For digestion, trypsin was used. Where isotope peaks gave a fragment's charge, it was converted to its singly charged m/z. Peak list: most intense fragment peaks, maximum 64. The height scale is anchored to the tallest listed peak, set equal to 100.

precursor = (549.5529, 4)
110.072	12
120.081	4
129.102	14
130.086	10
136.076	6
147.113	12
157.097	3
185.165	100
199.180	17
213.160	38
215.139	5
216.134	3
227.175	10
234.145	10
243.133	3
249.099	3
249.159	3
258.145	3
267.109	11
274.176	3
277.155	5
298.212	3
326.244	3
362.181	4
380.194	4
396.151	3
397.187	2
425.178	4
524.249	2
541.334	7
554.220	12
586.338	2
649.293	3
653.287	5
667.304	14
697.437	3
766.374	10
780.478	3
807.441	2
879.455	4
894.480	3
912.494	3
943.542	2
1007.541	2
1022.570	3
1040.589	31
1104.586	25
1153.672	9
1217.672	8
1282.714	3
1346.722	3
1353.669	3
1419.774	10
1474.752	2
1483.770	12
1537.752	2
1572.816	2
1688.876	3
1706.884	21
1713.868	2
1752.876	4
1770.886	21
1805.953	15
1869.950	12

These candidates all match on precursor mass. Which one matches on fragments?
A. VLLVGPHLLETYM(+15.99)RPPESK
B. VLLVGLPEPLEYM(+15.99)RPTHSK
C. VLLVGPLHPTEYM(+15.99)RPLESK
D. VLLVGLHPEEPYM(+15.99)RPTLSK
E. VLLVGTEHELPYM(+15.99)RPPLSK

Result: E, VLLVGTEHELPYM(+15.99)RPPLSK.

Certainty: 99%
Annotation: 147.11: y1+ | 234.15: y2+ | 541.33: y5+ | 697.44: y6+ | 1007.54: y8+ | 1104.59: y9+ | 1217.67: y10+ | 1346.72: y11+ | 1483.77: y12+ | 1713.87: y14+ | 1770.89: y15+ | 1869.95: y16+ | 213.16: b2+ | 326.24: b3+ | 129.10: y1-H2O+ | 130.09: y1-NH3+ | 216.13: y2-H2O+ | 780.48: y7-CH4SO+ | 943.54: y8-CH4SO+ | 1040.59: y9-CH4SO+ | 1153.67: y10-CH4SO+ | 1282.71: y11-CH4SO+ | 1419.77: y12-CH4SO+ | 1706.88: y15-CH4SO+ | 1752.88: y15-H2O+ | 1805.95: y16-CH4SO+ | 185.17: a2+ | 157.10: int. VG | 199.18: int. LL-CO | 215.14: int. EL-CO | 227.18: int. LL | 243.13: int. EL | 249.10: int. EH-H2O | 258.15: int. VGT | 267.11: int. EH | 362.18: int. HEL-H2O | 380.19: int. HEL | 396.15: int. EHE | 425.18: int. GTEH | 110.07: imm(H) | 136.08: imm(Y)